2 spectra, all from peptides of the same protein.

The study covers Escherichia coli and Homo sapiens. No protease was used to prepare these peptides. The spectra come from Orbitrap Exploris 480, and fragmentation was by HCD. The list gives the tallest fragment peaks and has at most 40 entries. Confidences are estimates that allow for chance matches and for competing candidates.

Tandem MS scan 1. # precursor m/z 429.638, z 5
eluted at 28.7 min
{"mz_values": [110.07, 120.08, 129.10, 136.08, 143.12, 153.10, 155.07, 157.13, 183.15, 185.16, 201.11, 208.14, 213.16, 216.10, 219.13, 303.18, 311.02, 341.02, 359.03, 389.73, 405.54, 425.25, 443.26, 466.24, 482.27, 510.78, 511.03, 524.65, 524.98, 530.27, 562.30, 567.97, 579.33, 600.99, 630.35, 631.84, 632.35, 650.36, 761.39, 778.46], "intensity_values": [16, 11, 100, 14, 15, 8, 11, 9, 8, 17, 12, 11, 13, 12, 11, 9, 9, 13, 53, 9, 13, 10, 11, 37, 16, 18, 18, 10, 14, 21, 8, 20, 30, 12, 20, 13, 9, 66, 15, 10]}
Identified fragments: 136.08 -> imm. Y | 216.10 -> b2 | 303.18 -> y3 | 389.73 -> y7++ | 425.25 -> y8++ | 443.26 -> b4 | 466.24 -> y4 | 482.27 -> y9++ | 530.27 -> y14+++ | 562.30 -> y5-NH3 | 567.97 -> y15+++ | 579.33 -> y5 | 600.99 -> y16+++ | 650.36 -> y6 | 778.46 -> y7
Best candidate: SQKVLERQPDNAKALYRAG (99%)

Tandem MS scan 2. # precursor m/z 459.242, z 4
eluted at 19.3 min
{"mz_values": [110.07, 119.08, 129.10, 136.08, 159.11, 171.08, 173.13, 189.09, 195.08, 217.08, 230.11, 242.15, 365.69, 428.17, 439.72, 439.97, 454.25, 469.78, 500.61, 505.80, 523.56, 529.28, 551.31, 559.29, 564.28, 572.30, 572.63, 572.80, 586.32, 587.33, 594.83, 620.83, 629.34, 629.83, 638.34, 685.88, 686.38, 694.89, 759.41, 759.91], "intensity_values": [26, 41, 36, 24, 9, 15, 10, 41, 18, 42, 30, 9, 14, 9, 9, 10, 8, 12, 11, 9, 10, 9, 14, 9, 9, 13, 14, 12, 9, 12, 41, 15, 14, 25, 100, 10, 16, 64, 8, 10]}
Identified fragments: 110.07 -> imm. H | 136.08 -> imm. Y | 189.09 -> internal SE-CO | 217.08 -> internal SE | 230.11 -> b2 | 242.15 -> y2-H2O | 469.78 -> y7++ | 551.31 -> y8++ | 586.32 -> y9-NH3++ | 594.83 -> y9++ | 629.34 -> y10-H2O++ | 629.83 -> y10-NH3++ | 638.34 -> y10++ | 685.88 -> y11-H2O++ | 686.38 -> y11-NH3++ | 694.89 -> y11++ | 759.41 -> y12++ | 759.91 -> y12++ M+1
Best candidate: TQSELSSYHRKEKQL (99%)

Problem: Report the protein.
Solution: Tetratricopeptide repeat protein 9C (TTC9C, Q8N5M4, Homo sapiens).

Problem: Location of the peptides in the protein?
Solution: SQKVLERQPDNAKALYRAG (97-115), TQSELSSYHRKEKQL (151-165).

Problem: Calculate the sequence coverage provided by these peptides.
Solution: That is 34 of 171 residues, so 20%.